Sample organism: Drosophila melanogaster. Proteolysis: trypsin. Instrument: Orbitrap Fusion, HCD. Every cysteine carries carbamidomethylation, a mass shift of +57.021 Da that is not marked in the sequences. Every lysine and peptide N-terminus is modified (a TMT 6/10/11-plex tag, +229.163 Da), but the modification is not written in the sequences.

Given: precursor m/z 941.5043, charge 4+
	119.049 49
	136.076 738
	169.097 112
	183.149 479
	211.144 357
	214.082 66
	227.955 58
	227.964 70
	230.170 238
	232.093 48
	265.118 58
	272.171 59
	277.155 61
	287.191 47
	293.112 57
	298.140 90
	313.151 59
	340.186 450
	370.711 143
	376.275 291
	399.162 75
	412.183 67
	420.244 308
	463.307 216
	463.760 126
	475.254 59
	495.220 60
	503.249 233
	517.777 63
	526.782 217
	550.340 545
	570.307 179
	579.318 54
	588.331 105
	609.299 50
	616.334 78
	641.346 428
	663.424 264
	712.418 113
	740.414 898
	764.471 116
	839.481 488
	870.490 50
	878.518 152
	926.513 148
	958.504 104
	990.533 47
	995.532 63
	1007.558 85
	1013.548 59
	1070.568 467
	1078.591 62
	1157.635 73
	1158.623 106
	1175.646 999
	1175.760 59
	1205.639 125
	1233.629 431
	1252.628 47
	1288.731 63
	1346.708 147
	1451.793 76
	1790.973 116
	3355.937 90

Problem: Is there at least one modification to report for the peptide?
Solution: Nope.

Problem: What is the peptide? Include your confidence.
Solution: GPGEAVVSSGYIGAGSGSPIPIEYLPAENTLSSK
Estimated probability: 99%

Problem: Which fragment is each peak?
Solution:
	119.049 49 ?
	136.076 738 immonium Y
	169.097 112 int PA
	183.149 479 int PI-CO
	211.144 357 int PI
	214.082 66 int SSG-H2O
	227.955 58 ?
	227.964 70 ?
	230.170 238 cleaved tag
	232.093 48 int SSG
	265.118 58 int EY-CO
	272.171 59 ?
	277.155 61 int YI
	287.191 47 b1
	293.112 57 int EY
	298.140 90 int PAE
	313.151 59 ?
	340.186 450 int PIE
	370.711 143 ?
	376.275 291 y1
	399.162 75 ?
	412.183 67 int PAEN
	420.244 308 ?
	463.307 216 y2
	463.760 126 ?
	475.254 59 ?
	495.220 60 ?
	503.249 233 int PIEY
	517.777 63 ?
	526.782 217 ?
	550.340 545 y3
	570.307 179 b4
	579.318 54 y9-H2O(2+)
	588.331 105 y9(2+)
	609.299 50 ?
	616.334 78 int PIEYL
	641.346 428 b5
	663.424 264 y4
	712.418 113 a6
	740.414 898 b6
	764.471 116 y5
	839.481 488 b7
	870.490 50 ?
	878.518 152 y6
	926.513 148 b8
	958.504 104 ?
	990.533 47 y7-NH3
	995.532 63 b9-H2O
	1007.558 85 y7
	1013.548 59 b9
	1070.568 467 b10
	1078.591 62 y8
	1157.635 73 y9-H2O
	1158.623 106 y9-NH3
	1175.646 999 y9
	1175.760 59 ?
	1205.639 125 a11
	1233.629 431 b11
	1252.628 47 ?
	1288.731 63 y10
	1346.708 147 b12
	1451.793 76 y11
	1790.973 116 y14
	3355.937 90 ?

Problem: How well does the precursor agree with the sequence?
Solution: theoretical_mz=941.5015; error=+3.0 ppm.